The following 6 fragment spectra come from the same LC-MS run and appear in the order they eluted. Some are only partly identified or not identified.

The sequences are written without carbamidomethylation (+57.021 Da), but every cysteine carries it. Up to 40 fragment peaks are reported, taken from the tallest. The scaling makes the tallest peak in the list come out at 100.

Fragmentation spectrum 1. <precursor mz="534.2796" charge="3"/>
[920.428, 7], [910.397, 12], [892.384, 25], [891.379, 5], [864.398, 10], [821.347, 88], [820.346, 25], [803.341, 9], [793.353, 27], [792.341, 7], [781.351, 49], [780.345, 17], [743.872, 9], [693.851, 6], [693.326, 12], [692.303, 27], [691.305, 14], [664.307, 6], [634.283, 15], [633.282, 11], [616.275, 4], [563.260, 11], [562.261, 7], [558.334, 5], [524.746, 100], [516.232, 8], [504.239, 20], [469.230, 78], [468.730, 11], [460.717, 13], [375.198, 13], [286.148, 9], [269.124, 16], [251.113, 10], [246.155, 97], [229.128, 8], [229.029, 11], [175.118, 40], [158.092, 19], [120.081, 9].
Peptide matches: {"ERLQKAIEEEEAR": 0.95}
Molecular formula: C66H113N21O25
Protein's organism: Homo sapiens
Observed mass: 1599.817 Da
What each peak is:
[920.428, 7] = n/a, [910.397, 12] = n/a, [892.384, 25] = n/a, [891.379, 5] = n/a, [864.398, 10] = n/a, [821.347, 88] = n/a, [820.346, 25] = n/a, [803.341, 9] = n/a, [793.353, 27] = n/a, [792.341, 7] = n/a, [781.351, 49] = n/a, [780.345, 17] = n/a, [743.872, 9] = n/a, [693.851, 6] = n/a, [693.326, 12] = n/a, [692.303, 27] = n/a, [691.305, 14] = n/a, [664.307, 6] = n/a, [634.283, 15] = n/a, [633.282, 11] = y5, [616.275, 4] = n/a, [563.260, 11] = n/a, [562.261, 7] = n/a, [558.334, 5] = n/a, [524.746, 100] = n/a, [516.232, 8] = n/a, [504.239, 20] = y4, [469.230, 78] = n/a, [468.730, 11] = n/a, [460.717, 13] = n/a, [375.198, 13] = y3, [286.148, 9] = b2, [269.124, 16] = b2-NH3, [251.113, 10] = n/a, [246.155, 97] = y2, [229.128, 8] = y2-NH3, [229.029, 11] = n/a, [175.118, 40] = y1, [158.092, 19] = y1-NH3, [120.081, 9] = n/a.

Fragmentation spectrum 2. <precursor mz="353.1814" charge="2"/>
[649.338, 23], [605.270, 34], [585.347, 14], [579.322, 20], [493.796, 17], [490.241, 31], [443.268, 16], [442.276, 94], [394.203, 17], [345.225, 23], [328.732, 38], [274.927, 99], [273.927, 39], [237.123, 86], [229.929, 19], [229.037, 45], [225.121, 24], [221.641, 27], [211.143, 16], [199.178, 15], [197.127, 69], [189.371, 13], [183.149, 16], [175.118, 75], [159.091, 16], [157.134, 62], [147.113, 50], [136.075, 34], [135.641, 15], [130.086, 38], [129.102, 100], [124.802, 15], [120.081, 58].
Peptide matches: none found
Observed mass: 704.348 Da

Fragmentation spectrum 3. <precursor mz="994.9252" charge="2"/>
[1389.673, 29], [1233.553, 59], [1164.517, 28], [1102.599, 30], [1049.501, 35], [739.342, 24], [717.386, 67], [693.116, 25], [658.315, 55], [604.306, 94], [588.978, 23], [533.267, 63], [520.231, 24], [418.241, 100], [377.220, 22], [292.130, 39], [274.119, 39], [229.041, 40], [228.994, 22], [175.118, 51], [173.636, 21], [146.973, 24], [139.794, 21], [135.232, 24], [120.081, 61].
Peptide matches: unknown
Observed mass: 1987.836 Da

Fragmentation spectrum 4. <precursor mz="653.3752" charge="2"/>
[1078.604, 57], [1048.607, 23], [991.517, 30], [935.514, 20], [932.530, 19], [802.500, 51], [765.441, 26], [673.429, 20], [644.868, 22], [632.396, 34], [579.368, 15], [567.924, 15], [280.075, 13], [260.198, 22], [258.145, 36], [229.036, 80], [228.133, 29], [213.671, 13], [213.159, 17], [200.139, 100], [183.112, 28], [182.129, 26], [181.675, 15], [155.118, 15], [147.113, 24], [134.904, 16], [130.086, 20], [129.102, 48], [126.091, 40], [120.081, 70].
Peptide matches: {"QVFEGLTTGLLK": 0.85}
Molecular formula: C60H100N14O18
Protein's organism: Homo sapiens
Observed mass: 1304.736 Da
What each peak is:
[1078.604, 57] = y10, [1048.607, 23] = n/a, [991.517, 30] = n/a, [935.514, 20] = n/a, [932.530, 19] = n/a, [802.500, 51] = y8, [765.441, 26] = n/a, [673.429, 20] = n/a, [644.868, 22] = p-NH3++, [632.396, 34] = y6, [579.368, 15] = n/a, [567.924, 15] = n/a, [280.075, 13] = n/a, [260.198, 22] = y2, [258.145, 36] = n/a, [229.036, 80] = n/a, [228.133, 29] = b2, [213.671, 13] = n/a, [213.159, 17] = n/a, [200.139, 100] = a2, [183.112, 28] = n/a, [182.129, 26] = n/a, [181.675, 15] = n/a, [155.118, 15] = n/a, [147.113, 24] = y1, [134.904, 16] = n/a, [130.086, 20] = y1-NH3, [129.102, 48] = y1-H2O, [126.091, 40] = n/a, [120.081, 70] = immonium F.

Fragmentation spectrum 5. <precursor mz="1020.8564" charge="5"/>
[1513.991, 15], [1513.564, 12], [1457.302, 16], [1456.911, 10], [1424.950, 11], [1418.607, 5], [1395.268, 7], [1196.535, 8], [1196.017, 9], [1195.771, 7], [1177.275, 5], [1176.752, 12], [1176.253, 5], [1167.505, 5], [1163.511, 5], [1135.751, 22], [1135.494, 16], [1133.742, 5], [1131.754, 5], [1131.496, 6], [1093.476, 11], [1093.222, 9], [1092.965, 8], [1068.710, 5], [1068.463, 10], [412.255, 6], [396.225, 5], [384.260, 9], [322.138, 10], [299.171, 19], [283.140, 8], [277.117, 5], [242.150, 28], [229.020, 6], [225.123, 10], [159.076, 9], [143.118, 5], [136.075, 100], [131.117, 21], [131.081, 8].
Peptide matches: unknown
Observed mass: 5099.246 Da

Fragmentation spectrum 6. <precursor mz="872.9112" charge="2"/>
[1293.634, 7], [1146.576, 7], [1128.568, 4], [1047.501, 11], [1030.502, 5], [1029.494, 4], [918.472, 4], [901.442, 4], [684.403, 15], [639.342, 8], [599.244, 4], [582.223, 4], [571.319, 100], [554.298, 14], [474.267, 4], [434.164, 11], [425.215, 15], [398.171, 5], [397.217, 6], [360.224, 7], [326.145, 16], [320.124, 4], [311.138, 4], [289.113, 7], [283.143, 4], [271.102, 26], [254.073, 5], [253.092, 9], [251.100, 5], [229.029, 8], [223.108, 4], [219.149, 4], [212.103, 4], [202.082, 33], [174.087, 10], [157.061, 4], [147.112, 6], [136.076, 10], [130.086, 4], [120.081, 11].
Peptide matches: none found
Observed mass: 1743.808 Da

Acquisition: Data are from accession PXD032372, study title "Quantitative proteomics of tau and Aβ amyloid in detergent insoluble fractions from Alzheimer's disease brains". The sample was sourced from Homo sapiens. Sarkosyl-insoluble pellets from frontal cortex of Alzheimer's disease brains were analysed by quantitative proteomics to measure amyloid-beta and tau peptides and their modifications. All runs are from AD brains; there is no control group. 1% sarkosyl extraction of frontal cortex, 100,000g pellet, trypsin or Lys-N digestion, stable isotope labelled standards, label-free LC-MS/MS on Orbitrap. Enzymatic digestion was performed using trypsin. Peptides were fragmented with HCD and the spectra were recorded on Orbitrap Eclipse.